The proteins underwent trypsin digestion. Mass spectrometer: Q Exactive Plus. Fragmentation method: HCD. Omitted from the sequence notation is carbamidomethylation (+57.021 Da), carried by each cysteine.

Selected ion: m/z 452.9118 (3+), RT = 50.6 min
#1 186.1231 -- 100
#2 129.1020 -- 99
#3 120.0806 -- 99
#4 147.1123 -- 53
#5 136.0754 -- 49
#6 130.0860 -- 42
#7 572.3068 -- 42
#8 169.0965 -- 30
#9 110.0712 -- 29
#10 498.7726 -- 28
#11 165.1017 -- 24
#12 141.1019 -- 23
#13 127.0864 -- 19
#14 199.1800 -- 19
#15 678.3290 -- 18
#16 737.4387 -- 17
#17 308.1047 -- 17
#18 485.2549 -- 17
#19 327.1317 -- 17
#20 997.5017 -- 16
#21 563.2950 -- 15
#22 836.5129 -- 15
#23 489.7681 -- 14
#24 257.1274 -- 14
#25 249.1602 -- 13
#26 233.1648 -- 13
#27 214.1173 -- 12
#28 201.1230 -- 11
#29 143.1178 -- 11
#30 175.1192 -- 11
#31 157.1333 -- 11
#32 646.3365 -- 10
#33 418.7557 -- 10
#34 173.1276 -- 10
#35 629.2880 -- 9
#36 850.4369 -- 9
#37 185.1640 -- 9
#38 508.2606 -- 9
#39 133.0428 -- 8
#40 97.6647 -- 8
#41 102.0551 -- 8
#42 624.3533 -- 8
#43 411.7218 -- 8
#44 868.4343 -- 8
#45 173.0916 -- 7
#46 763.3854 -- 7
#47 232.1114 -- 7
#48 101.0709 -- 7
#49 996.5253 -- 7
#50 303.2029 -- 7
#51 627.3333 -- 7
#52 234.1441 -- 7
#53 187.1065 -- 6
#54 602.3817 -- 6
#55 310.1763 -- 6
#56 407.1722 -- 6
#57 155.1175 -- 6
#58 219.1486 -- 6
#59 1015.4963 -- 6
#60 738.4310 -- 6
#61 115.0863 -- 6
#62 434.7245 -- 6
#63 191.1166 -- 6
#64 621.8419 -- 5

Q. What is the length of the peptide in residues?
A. A total of 11 residues.

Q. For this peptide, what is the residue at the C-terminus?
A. Lysine, K.

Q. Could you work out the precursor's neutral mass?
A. 1355.714 Da, calculated as (m/z − 1.00728) × 3.

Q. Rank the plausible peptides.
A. {"NVFCVIRSPHK": 0.99}

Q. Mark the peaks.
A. 110.0712 -> imm(H) | 120.0806 -> imm(F) | 129.1020 -> y1-H2O | 130.0860 -> y1-NH3 | 133.0428 -> imm(C(cam)) | 147.1123 -> y1 | 186.1231 -> a2 | 191.1166 -> y3++ | 214.1173 -> b2 | 308.1047 -> int FC | 407.1722 -> int VFC | 418.7557 -> y7++ | 489.7681 -> y8-H2O++ | 498.7726 -> y8++ | 563.2950 -> y9-H2O++ | 572.3068 -> y9++ | 621.8419 -> y10++ | 624.3533 -> y5 | 737.4387 -> y6 | 836.5129 -> y7 | 996.5253 -> y8